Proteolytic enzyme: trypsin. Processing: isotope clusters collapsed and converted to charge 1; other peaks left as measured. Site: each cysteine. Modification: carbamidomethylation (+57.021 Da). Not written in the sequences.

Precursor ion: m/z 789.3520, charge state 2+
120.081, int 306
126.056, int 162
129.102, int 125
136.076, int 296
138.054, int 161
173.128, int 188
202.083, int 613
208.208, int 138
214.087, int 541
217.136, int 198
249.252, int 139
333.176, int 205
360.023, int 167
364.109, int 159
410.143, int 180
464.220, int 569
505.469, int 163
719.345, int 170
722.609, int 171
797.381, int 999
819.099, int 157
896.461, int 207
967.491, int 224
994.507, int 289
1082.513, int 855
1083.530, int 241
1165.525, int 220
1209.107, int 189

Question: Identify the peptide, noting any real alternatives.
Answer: SNFM(ox)DAVSFVMGEK (almost certain)

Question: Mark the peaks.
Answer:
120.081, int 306 imm. F
126.056, int 162 unknown
129.102, int 125 y1-H2O
136.076, int 296 unknown
138.054, int 161 unknown
173.128, int 188 unknown
202.083, int 613 b2
208.208, int 138 unknown
214.087, int 541 unknown
217.136, int 198 unknown
249.252, int 139 unknown
333.176, int 205 y3
360.023, int 167 unknown
364.109, int 159 unknown
410.143, int 180 unknown
464.220, int 569 y4
505.469, int 163 unknown
719.345, int 170 unknown
722.609, int 171 unknown
797.381, int 999 y7
819.099, int 157 unknown
896.461, int 207 y8
967.491, int 224 y9
994.507, int 289 unknown
1082.513, int 855 y10
1083.530, int 241 unknown
1165.525, int 220 unknown
1209.107, int 189 unknown

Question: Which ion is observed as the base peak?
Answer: The peak at m/z 797.381 comes from y7, that is, the last 7 residues (SFVMGEK), charge 1+.

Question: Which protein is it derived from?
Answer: Structural maintenance of chromosomes protein (LOC118268960, A0A2H1WK95, Spodoptera frugiperda), residues 40 to 53 (shared; other genes: 1).

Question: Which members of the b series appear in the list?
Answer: b2.